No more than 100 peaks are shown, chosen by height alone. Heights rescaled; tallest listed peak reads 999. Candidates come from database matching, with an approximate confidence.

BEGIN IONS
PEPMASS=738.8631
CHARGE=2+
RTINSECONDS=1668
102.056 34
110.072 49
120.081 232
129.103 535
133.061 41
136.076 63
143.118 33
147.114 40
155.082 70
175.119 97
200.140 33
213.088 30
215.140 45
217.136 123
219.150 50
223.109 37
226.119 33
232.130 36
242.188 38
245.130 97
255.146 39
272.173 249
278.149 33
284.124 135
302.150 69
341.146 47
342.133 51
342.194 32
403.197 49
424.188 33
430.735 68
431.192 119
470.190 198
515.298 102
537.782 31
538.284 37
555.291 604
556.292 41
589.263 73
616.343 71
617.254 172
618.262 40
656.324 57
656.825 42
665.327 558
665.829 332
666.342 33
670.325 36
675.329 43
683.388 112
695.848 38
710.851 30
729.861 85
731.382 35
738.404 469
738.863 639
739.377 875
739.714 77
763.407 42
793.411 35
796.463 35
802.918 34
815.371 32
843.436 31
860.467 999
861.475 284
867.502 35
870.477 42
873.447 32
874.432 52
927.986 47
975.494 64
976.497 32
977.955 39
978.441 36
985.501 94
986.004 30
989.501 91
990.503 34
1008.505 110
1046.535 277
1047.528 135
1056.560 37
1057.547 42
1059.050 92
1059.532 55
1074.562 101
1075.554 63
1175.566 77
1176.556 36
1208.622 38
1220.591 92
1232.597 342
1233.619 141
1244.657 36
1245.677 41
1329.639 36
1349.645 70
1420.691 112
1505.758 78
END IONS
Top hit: FPGEGEPFTGPVSR (0.99)
PTMs: none; Formula: C67H97N17O21; Share of listed intensity explained: 49%; Bonds covered: 10 of 13; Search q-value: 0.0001; Protein: Cobalt-precorrin 5A acetaldehyde-lyase (SAMN02745219_00951, A0A1M6DK56); Stretches of unproven order: G10-S13
Assigned peaks:
102.06: imm(E)
120.08: imm(F)
155.08: int. PG
175.12: y1
217.14: a2
245.13: b2
284.12: int. PGE
302.15: b3
341.15: int. PGEG
403.20: a4
430.74: y8++
431.19: b4
470.19: int. PGEGE
515.30: y5
589.26: a6
616.34: y6
617.25: b6
618.26: b6 iso1
656.32: y13-H2O++
656.83: y13-H2O++ iso1
665.33: y13++
665.83: y13++ iso1
729.86: precursor-H2O++
738.86: precursor++
763.41: y7
843.44: y8-NH3
860.47: y8
861.48: y8 iso1
989.50: y9
990.50: y9 iso1
1046.54: y10
1175.57: y11
1232.60: y12
1329.64: y13

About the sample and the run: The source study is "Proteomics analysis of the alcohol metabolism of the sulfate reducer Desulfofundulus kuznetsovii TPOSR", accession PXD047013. The origin of the sample is Desulfofundulus sp. TPOSR. Experimental condition: strain: TPOSR (DSM 110707); genome: GCF_011393055.1; material: cells; treatment: lactate (20 mM) as electron donor; time: mid-exponential phase. Proteolytic enzyme: trypsin. Measured on Orbitrap Exploris 480 (HCD).